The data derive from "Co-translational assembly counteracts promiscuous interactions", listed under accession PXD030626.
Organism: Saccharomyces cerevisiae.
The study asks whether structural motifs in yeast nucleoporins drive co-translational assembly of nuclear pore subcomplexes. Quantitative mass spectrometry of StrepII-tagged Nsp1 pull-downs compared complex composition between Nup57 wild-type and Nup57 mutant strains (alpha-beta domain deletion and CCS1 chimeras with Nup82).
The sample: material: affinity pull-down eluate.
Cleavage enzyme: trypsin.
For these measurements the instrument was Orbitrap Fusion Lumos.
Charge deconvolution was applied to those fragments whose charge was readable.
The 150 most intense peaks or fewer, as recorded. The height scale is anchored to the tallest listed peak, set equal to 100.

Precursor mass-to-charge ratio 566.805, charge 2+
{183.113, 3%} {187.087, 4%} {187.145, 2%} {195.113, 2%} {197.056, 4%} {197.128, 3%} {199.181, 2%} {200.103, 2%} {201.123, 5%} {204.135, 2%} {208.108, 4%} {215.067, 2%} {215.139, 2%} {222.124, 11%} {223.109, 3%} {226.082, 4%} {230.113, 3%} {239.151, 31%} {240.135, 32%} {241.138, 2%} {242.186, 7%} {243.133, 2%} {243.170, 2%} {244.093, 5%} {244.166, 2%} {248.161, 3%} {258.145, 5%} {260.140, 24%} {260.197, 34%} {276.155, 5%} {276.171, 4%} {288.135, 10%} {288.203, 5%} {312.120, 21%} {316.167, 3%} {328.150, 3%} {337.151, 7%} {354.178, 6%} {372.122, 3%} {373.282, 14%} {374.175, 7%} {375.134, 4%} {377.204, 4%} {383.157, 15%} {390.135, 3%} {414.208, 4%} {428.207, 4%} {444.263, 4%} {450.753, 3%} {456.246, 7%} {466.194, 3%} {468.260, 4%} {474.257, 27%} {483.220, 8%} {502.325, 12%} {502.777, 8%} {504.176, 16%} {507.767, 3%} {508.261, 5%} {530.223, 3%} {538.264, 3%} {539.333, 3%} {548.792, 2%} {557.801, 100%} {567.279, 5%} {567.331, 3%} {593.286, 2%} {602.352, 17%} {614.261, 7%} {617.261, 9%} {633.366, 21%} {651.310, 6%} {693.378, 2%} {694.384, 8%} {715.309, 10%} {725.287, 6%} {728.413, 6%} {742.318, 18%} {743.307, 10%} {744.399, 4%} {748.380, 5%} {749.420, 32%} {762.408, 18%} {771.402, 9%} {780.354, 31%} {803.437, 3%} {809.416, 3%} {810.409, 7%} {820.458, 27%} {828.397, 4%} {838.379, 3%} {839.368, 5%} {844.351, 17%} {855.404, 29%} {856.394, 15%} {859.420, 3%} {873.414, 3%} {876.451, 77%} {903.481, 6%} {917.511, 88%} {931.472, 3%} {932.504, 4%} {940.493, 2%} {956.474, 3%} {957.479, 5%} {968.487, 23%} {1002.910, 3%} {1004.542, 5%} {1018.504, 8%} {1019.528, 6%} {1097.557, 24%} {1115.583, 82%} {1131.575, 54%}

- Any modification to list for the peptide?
  No modifications to list.

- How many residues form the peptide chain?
  The peptide is 9 residues long.

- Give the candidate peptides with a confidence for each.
  #1 QKNEMEILK: 0.99

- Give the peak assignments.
  y2 (260.197), y3 (373.282), y4 (502.325), y5 (633.366), y6 (762.408), y7 (876.451), y8 (1004.542), y8²⁺ (502.777), b7 (873.414), y2-H2O (242.186), y2-NH3 (243.170), y6-H2O (744.399), y7-NH3 (859.420), b2-H2O (239.151), b2-NH3 (240.135), b3-NH3 (354.178), b4-NH3 (483.220), b5-NH3 (614.261), b6-H2O (742.318), b6-NH3 (743.307), b7-H2O (855.404), b7-NH3 (856.394), b7-H2O²⁺ (428.207), b8-H2O (968.487), precursor-H2O²⁺ (557.801), internal EME-H2O (372.122), internal MEI (374.175), internal NEM (375.134), internal EME (390.135), internal NEME (504.176), b2-NH3 isotope (241.138)

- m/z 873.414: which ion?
  The signal at m/z 873.414 is annotated b7: the first 7 residues (QKNEMEI), charge 1+.